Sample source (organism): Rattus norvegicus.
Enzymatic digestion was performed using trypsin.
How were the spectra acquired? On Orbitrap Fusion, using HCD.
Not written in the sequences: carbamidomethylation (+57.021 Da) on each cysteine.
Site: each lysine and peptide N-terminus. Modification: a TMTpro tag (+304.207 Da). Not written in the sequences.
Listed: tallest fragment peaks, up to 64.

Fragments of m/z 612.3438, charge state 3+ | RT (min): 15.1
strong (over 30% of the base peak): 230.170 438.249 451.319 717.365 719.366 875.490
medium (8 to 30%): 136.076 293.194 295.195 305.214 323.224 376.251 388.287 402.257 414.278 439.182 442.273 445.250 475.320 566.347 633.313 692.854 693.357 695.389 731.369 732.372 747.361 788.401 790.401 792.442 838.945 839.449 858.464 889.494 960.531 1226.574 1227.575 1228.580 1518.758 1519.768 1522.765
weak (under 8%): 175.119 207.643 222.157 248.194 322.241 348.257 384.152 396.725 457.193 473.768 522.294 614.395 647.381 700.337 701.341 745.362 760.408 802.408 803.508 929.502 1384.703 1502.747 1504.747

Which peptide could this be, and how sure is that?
{"AVREDAPPEDK": "99%"}

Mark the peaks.
intact tag = 305.21, a1 = 348.26, b1 = 376.25, y4(2+) = 396.73, b5(2+) = 438.25, int. PPED = 439.18, y5(2+) = 445.25, y1 = 451.32, b6(2+) = 473.77, b2 = 475.32, b7(2+) = 522.29, y2 = 566.35, b3-17 = 614.40, b10(2+) = 692.85, b10(2+)+i = 693.36, y3 = 695.39, y4 = 792.44, b5-17 = 858.46, b5 = 875.49, y5 = 889.49, b6-17 = 929.50, y6 = 960.53, b10 = 1384.70

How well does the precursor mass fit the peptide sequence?
We calculate m/z 612.3433, so the error is +0.8 ppm.

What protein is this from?
Phosphatidate cytidylyltransferase 2 (Cds2, Q91XU8), residues 8 to 18.

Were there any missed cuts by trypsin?
It contains 1, located after R3.